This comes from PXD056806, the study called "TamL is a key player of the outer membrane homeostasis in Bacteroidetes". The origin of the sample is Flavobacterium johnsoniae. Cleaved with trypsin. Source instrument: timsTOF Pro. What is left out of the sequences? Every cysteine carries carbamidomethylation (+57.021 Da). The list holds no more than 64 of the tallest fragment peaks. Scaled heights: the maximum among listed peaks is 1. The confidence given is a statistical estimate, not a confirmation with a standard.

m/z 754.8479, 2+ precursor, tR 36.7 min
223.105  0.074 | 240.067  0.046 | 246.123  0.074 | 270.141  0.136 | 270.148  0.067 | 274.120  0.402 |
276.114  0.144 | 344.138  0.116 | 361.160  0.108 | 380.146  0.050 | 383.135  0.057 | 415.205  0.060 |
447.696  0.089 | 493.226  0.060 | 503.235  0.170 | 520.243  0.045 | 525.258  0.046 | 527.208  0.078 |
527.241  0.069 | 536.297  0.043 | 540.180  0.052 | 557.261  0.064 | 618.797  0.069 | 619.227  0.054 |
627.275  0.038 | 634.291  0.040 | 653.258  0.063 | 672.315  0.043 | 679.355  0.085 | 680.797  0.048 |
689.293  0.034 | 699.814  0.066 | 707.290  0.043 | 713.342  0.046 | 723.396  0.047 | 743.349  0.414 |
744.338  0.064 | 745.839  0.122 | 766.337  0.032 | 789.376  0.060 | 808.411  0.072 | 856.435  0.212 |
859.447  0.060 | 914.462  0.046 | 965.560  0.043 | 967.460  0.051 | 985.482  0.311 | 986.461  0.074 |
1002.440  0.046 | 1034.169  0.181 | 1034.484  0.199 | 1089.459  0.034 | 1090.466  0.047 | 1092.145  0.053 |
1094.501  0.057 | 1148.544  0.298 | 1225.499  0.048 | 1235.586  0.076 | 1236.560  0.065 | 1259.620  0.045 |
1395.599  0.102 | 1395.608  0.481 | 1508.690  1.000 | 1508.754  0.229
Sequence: ICSYELAEQMHK
Confidence: 99%
Mods: only the fixed ones
Matched intensity: 51%
Bonds covered: 9 of 11
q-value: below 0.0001
Protein match: Alpha/beta hydrolase fold protein (Fjoh_3736, A5FDH2)
Assignments: {"415.21": "y3", "672.32": "y5", "743.35": "y6", "856.44": "y7", "985.48": "y8", "1148.54": "y9", "1235.59": "y10", "1395.60": "y11", "274.12": "b2", "361.16": "b3", "653.26": "b5", "766.34": "b6", "1094.50": "b9", "1225.50": "b10", "525.26": "y4-H2O", "967.46": "y8-H2O", "689.29": "y11-H2O²⁺", "246.12": "a2", "745.84": "precursor-H2O²⁺", "1508.69": "precursor", "380.15": "internal-SYE", "493.23": "internal-SYEL"}